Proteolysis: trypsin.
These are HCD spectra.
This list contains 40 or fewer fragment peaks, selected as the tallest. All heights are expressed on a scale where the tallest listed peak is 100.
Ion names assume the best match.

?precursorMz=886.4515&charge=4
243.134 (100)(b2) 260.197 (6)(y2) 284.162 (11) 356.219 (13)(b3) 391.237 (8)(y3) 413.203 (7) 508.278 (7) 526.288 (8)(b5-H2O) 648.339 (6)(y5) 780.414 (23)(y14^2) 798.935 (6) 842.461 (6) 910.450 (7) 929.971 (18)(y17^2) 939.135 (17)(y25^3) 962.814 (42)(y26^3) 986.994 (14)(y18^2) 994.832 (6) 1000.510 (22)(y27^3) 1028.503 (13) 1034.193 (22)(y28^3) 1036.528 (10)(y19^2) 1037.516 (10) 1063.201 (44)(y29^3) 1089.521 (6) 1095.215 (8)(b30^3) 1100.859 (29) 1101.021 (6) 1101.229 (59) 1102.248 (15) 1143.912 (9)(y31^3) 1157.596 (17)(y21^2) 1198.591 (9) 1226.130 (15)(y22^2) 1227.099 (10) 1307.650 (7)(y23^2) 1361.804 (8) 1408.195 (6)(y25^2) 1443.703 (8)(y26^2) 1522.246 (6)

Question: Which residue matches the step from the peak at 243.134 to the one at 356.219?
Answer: For a gap of 113.085, the match is leucine or isoleucine (L/I), with residue mass 113.084.

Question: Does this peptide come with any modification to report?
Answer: No, there is none to report.

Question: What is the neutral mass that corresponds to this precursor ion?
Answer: From (m/z − 1.00728) × 4 we get 3541.777 Da.

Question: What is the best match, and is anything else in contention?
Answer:
#1 IEISTIASNYHLEVNPSDAGNSDRVVIQEMLK - secure

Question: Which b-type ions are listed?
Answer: b2, b3 and b30.